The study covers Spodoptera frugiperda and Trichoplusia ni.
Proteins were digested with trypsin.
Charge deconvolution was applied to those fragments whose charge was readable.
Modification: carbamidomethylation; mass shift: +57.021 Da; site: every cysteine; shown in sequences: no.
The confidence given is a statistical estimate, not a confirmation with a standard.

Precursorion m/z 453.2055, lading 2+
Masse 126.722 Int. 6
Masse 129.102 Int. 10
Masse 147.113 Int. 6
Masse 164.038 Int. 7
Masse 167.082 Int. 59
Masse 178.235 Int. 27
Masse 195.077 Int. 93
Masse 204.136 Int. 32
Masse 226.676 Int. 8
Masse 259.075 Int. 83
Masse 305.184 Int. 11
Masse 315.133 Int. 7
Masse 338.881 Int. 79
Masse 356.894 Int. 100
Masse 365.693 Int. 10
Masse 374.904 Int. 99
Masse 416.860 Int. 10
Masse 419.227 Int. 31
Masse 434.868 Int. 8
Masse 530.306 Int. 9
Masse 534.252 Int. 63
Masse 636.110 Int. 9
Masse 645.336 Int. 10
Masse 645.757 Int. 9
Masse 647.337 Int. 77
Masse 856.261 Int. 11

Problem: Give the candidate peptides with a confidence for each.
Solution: {"[-17.0265]-QM[+15.9949]LDNTGK": "confident"}

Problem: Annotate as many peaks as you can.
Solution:
mz,ion
129.102,y1-H2O+
147.113,y1+
195.077,b2-CH4SO+
204.136,y2+
259.075,b2+
305.184,y3+
419.227,y4+
534.252,y5+
647.337,y6+

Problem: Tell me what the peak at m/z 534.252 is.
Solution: Ion: y5+. m/z: 534.252. Corresponds to the last 5 residues (DNTGK), charge 1+.

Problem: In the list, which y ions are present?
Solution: y1, y2, y3, y4, y5 and y6.